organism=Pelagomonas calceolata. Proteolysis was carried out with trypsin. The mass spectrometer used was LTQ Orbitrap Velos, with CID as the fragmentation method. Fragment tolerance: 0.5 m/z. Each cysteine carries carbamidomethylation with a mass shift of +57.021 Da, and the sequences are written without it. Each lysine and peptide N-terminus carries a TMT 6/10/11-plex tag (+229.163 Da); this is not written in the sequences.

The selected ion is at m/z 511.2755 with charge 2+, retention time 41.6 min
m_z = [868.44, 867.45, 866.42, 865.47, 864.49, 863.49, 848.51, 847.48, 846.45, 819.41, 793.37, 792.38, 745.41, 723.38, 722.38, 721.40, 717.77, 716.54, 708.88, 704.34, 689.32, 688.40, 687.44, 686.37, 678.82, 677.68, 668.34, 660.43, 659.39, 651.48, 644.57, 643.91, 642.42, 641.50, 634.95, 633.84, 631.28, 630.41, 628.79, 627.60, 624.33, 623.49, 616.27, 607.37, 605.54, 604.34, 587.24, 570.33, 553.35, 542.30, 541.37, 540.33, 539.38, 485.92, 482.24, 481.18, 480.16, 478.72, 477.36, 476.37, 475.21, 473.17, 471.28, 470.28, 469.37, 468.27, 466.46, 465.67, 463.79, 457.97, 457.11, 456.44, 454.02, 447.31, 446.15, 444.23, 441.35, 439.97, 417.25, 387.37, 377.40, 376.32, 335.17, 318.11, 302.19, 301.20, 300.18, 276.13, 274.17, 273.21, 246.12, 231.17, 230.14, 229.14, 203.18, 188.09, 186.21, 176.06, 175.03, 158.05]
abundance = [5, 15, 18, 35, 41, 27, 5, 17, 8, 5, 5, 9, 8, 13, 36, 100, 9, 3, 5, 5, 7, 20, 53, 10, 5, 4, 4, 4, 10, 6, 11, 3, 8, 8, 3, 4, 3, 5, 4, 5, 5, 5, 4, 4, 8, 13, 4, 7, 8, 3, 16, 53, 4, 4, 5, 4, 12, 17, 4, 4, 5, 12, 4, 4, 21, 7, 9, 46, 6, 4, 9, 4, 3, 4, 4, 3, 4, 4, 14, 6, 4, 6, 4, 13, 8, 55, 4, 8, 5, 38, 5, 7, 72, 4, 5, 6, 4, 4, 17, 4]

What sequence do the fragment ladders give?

The precursor has m/z 511.2755 and charge 2+, which gives a neutral mass of 1020.536 Da.

y ions read from the C-terminal end; the starting point is water plus a proton (19.018):
y1 175.03: +156.01 = R
y2 335.17: +160.14 = C(+57.02)
y3 482.24: +147.07 = F
y4 553.35: +71.11 = A
y5 624.33: +70.98 = A
y6 721.40: +97.07 = P
Subtracting the last y ion from MH+: 300.14 = A with the terminal +229.16

From a start of one proton (1.007), the b ions read from the N-terminal end:
b1 301.20: +300.19 = A with the terminal +229.16
b3 469.37: +168.17 = possibly A + P (order not shown)
b4 540.33: +70.96 = A
b5 687.44: +147.11 = F
b6 847.48: +160.04 = C(+57.02)
From the last b ion to the whole peptide (MH+ - H2O): 156.05 = R

Spectrum assigned to APAAFCR (calc. 1020.538 Da).

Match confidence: secure
Peaks accounted for:
ion	m/z
y(6)	721.40
b(1)	301.20
b(4)	540.33
b(5)	687.44
a(1)	273.21
y(6) M+1	722.38
b(3)	469.37
b(5) M+1	688.40
b(6)	847.48
y(1)	175.03
b(4) M+1	541.37
y(2)-NH3	318.11
a(5)	659.39
y(4)	553.35
y(5)	624.33
y(3)	482.24
b(6) M+1	848.51
y(6)-NH3	704.34
y(2)	335.17
b(3) M+1	470.28
a(3)	441.35